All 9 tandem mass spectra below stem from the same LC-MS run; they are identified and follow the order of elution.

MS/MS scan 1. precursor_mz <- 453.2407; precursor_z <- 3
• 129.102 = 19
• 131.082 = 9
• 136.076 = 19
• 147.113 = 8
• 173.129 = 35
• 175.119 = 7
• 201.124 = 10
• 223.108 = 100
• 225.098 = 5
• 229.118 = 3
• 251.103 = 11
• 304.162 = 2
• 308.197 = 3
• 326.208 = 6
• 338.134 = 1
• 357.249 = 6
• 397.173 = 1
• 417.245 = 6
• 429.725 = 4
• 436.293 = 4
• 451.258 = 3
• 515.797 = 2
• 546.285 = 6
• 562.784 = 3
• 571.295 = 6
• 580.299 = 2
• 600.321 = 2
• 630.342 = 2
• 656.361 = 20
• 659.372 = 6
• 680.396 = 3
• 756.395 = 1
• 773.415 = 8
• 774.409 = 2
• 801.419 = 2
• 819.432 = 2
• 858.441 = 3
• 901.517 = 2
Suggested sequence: SALDIGPSRAENK
Certainty: 90%
Ions assigned:
129.10 → y1-18
131.08 → y2^2+
147.11 → y1
429.73 → y8^2+
600.32 → y11^2+
801.42 → y7
858.44 → y8
Further peaks fit a co-eluting peptide: TVEEKNLEIER [z=3] - y1 175.12, b2 201.12, y2 304.16, y3 417.25, y4 546.29, y5 659.37, y6 773.42

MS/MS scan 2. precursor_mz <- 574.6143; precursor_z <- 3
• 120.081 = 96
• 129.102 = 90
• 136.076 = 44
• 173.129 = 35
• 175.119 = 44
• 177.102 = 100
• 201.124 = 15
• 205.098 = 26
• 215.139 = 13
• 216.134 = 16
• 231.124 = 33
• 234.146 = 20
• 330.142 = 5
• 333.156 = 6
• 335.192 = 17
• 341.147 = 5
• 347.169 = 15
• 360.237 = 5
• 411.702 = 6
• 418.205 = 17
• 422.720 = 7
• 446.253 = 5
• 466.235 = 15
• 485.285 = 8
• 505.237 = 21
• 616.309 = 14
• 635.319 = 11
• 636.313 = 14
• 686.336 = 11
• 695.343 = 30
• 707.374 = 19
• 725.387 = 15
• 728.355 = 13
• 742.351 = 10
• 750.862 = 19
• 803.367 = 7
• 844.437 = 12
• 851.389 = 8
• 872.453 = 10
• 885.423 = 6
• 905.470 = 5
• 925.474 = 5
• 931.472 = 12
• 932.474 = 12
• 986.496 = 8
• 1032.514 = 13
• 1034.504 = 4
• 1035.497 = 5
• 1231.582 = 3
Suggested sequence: GFQGTAQTSHGALMTSK
Certainty: 99%
Ions assigned:
120.08 → imm F
129.10 → y1-18
177.10 → a2
205.10 → b2
216.13 → y2-18
234.15 → y2
333.16 → b3
335.19 → y3
422.72 → y8^2+
466.24 → y4
616.31 → y12^2+
686.34 → y14-18^2+
695.34 → y14^2+
707.37 → y7
750.86 → y15-17^2+
844.44 → y8
931.47 → y9
932.47 → y9 isotope
1032.51 → y10

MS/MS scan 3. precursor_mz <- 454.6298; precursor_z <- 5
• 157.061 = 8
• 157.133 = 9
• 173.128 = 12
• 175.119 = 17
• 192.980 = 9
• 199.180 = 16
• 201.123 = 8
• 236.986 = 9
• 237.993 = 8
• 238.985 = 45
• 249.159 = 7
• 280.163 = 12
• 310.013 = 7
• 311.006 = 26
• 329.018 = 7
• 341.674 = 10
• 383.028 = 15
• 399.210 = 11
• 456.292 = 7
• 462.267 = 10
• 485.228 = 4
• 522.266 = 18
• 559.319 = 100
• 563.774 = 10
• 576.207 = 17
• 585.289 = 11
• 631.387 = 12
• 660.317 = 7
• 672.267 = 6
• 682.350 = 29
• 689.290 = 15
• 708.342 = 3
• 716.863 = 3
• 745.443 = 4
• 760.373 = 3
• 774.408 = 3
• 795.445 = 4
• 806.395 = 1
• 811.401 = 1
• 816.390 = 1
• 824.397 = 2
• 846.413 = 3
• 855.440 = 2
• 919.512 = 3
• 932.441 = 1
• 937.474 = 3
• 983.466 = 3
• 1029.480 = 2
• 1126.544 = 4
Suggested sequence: MGFSLLTSLAQHHSSHTGMVK
Certainty: 90%
Ions assigned:
660.32 → y12^2+
708.34 → b20^3+
716.86 → y13^2+
760.37 → y14^2+
846.41 → y8
983.47 → y9

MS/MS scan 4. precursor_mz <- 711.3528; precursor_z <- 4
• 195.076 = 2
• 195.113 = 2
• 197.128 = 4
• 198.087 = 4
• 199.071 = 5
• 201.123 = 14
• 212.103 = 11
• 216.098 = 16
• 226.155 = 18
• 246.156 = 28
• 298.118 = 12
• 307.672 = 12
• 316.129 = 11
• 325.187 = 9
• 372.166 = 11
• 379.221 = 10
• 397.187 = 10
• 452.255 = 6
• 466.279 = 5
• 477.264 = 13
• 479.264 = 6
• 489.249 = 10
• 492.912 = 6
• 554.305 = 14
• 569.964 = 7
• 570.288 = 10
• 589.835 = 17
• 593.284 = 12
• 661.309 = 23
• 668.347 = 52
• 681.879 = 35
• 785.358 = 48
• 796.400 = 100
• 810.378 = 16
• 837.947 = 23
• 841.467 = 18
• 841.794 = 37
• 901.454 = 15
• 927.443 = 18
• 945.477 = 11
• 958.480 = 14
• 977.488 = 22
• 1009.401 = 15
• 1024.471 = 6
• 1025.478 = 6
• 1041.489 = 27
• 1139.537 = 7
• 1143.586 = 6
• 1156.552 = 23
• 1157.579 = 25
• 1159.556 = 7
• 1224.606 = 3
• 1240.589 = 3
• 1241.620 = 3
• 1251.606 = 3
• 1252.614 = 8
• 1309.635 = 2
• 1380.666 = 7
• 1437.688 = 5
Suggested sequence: GPGPSSRGPMTGGIQGPGPINMGAGGPQGPR
Certainty: 90%
Ions assigned:
198.09 → internal TGG-18
212.10 → b3
216.10 → internal TGG
325.19 → internal PIN
479.26 → internal PGPIN
554.31 → y5
668.35 → y7
796.40 → y9
901.45 → b20^2+
927.44 → y10
958.48 → b21^2+
1024.47 → y11-17
1025.48 → b11
1041.49 → y11
1139.54 → b13
1251.61 → y13
1252.61 → b14
1380.67 → b15
1437.69 → b16

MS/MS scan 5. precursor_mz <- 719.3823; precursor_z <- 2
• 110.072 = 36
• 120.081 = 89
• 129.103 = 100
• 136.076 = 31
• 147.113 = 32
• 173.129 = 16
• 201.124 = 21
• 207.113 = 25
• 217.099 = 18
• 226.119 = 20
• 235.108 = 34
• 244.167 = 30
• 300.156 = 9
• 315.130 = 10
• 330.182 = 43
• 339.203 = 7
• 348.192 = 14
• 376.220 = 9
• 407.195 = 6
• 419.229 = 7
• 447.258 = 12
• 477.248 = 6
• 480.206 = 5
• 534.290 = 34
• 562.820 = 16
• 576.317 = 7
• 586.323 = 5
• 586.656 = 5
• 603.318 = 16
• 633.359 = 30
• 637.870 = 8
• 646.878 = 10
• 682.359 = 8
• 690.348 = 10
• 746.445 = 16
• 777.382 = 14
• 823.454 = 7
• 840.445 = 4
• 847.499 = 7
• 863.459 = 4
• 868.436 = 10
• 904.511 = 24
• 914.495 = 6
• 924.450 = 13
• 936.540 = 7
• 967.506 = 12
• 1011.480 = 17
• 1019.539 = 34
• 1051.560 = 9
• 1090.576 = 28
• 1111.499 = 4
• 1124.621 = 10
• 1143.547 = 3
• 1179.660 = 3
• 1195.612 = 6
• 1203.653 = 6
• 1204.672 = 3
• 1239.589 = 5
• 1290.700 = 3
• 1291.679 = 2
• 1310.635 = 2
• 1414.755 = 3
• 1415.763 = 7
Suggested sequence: FSLADGTIVSAQTK
Certainty: 99%
Ions assigned:
120.08 → imm F
129.10 → y1-18
147.11 → y1
173.13 → internal SL-28
201.12 → internal SL
207.11 → a2
217.10 → b2-18
235.11 → b2
300.16 → internal LAD
330.18 → b3-18
348.19 → b3
376.22 → y3
419.23 → b4
447.26 → y4
534.29 → y5
633.36 → y6
746.45 → y7
904.51 → y9
1019.54 → y10
1090.58 → y11
1203.65 → y12
1290.70 → y13
Further peaks fit a co-eluting peptide: QADLSFSSPVEMK [z=2] - b3 315.13, y3 407.20, y5 603.32, y6 690.35, y7 777.38, y8 924.45, y9 1011.48, y11 1239.59, y12 1310.64

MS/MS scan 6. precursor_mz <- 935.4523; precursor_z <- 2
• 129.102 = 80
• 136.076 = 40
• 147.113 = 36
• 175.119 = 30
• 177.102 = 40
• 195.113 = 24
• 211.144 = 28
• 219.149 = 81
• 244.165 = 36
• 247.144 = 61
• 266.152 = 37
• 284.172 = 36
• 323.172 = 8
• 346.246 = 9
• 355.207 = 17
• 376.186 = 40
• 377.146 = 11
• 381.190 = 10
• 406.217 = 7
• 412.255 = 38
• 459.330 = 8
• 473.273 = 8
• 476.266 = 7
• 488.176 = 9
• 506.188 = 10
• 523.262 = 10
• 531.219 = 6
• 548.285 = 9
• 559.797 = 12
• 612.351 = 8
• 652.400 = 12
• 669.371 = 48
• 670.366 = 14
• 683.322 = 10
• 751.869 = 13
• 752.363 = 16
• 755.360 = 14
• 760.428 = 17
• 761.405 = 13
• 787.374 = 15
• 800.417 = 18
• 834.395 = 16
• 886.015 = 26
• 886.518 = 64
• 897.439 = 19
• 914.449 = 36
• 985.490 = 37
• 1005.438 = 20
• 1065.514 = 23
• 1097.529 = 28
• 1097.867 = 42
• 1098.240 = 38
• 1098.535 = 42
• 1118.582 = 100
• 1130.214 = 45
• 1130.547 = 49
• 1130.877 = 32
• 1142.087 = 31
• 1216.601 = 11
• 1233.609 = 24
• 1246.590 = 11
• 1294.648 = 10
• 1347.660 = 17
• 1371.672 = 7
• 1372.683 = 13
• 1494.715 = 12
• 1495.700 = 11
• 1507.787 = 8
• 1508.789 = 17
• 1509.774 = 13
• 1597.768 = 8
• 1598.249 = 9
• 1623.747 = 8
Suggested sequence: FVEFNDPNFGDELKAK
Certainty: 99%
Ions assigned:
129.10 → y1-18
147.11 → y1
219.15 → a2
247.14 → b2
346.25 → y3
376.19 → b3
377.15 → internal FND
459.33 → y4
506.19 → internal EFND
523.26 → b4
531.22 → internal PNFGD
559.80 → y10^2+
760.43 → y7
1118.58 → y10
1216.60 → y11-17
1233.61 → y11
1347.66 → y12
1494.72 → y13
1623.75 → y14

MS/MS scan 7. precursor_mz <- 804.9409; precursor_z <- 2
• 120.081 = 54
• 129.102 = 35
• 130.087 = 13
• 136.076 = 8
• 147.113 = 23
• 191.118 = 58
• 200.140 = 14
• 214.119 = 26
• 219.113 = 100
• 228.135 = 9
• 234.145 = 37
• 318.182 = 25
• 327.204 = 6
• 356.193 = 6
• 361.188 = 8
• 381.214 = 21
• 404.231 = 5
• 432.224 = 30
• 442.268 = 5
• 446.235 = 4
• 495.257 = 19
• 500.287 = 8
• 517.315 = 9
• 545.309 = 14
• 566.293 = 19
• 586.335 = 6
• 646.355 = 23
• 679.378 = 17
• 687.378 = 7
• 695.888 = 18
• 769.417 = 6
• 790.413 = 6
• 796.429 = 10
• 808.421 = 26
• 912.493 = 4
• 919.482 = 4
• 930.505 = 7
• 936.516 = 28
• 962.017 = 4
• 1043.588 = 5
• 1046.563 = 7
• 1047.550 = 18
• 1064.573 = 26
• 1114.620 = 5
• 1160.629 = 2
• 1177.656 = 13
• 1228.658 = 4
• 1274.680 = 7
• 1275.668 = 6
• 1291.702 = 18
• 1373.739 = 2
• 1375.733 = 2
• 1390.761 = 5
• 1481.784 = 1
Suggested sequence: AFVNIQKELANFSK
Certainty: 99%
Ions assigned:
120.08 → imm F
129.10 → y1-18
130.09 → y1-17
147.11 → y1
191.12 → a2
200.14 → internal NI-28
214.12 → internal VN
219.11 → b2
228.14 → internal NI
234.15 → y2
318.18 → b3
327.20 → internal VNI
356.19 → internal NIQ
361.19 → internal FVN
381.21 → y3
404.23 → a4
432.22 → b4
442.27 → internal KELA
495.26 → y4
517.32 → a5
545.31 → b5
566.29 → y5
646.36 → y11^2+
679.38 → y6
687.38 → y12-17^2+
695.89 → y12^2+
769.42 → y13^2+
790.41 → y7-18
796.43 → precursor-17^2+
808.42 → y7
912.49 → b8-18
919.48 → y8-17
930.51 → b8
936.52 → y8
1043.59 → b9
1046.56 → y9-18
1047.55 → y9-17
1064.57 → y9
1114.62 → b10
1160.63 → y10-17
1177.66 → y10
1228.66 → b11
1274.68 → y11-17
1291.70 → y11
1373.74 → y12-17
1375.73 → b12
1390.76 → y12

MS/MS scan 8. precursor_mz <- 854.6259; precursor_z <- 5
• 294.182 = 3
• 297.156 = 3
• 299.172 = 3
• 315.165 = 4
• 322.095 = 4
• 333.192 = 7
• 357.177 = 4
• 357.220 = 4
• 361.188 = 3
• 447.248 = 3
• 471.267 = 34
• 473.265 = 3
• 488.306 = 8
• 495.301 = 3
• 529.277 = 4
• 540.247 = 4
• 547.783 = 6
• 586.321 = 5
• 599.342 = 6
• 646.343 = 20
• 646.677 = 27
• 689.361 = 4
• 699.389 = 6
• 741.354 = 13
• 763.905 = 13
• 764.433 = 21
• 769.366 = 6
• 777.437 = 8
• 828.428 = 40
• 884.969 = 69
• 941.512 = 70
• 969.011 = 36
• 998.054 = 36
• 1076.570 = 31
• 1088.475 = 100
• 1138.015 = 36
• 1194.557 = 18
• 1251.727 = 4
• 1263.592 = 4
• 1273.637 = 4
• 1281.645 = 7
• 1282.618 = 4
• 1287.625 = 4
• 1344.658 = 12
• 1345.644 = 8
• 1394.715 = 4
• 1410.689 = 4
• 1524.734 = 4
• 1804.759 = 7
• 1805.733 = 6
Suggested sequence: RLSNPPVENSSYKNDDDEDVIILEENSTPKPAVDLEVK
Certainty: 90%
Ions assigned:
294.18 → internal PPV
297.16 → internal LSN-18
315.17 → internal LSN
333.19 → b6^2+
357.22 → b3
447.25 → b8^2+
471.27 → b4
488.31 → y4
547.78 → b10^2+
699.39 → y13^2+
763.91 → y14^2+
764.43 → b7
828.43 → y15^2+
884.97 → y16^2+
941.51 → y17^2+
998.05 → y18^2+
1088.48 → b19^2+
1138.02 → b20^2+
1194.56 → b21^2+
1344.66 → b12

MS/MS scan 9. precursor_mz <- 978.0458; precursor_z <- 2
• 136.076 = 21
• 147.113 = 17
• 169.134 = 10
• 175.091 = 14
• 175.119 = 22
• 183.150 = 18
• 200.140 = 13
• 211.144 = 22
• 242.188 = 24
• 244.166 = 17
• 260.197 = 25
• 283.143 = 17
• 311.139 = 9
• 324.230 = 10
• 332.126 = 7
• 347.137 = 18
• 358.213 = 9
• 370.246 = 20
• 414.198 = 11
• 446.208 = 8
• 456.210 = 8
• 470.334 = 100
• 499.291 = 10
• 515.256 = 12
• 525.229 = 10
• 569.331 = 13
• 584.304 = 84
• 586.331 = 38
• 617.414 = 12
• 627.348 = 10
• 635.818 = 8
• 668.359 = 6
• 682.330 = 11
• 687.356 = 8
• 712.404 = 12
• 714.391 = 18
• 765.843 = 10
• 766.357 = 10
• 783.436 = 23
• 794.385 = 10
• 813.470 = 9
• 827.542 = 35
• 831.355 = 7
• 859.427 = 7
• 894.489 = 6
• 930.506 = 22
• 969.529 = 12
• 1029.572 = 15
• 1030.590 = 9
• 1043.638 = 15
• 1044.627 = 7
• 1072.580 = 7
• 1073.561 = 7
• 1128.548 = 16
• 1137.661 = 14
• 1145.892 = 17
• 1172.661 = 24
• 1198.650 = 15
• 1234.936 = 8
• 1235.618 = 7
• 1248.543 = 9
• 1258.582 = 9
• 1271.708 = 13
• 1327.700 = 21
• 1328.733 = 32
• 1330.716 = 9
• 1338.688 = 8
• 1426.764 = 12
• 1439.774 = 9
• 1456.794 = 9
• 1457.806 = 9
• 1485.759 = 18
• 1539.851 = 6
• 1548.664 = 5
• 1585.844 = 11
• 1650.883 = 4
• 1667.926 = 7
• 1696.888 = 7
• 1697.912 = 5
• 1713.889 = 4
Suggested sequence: LKQEQGVESEPLFPILK
Certainty: 99%
Ions assigned:
147.11 → y1
242.19 → b2
260.20 → y2
324.23 → internal PIL
358.21 → internal PLF
370.25 → b3
414.20 → internal EQGV
470.33 → y4
499.29 → b4
617.41 → y5
627.35 → b5
783.44 → b7
827.54 → y7
969.53 → precursor-17^2+
1128.55 → b10
1172.66 → y10
1271.71 → y11
1328.73 → y12
1338.69 → b12
1439.77 → y13-17
1456.79 → y13
1457.81 → y13 isotope
1485.76 → b13
1585.84 → y14
1696.89 → y15-17
1713.89 → y15
Further peaks fit a co-eluting peptide: AMEEMNGKDLEGENIEIVFAKPPDQK [z=3] - b3 332.13, y5 584.30, y6 712.40, y8 930.51, y9 1029.57

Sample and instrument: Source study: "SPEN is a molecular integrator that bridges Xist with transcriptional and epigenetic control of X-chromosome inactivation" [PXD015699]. In terms of species, the sample is from Mus musculus. Sample conditions: material: nuclear extract; extract: GFP-trap immunoprecipitate. The protease here was trypsin. The instrument was Q Exactive HF-X, and the fragmentation method was HCD.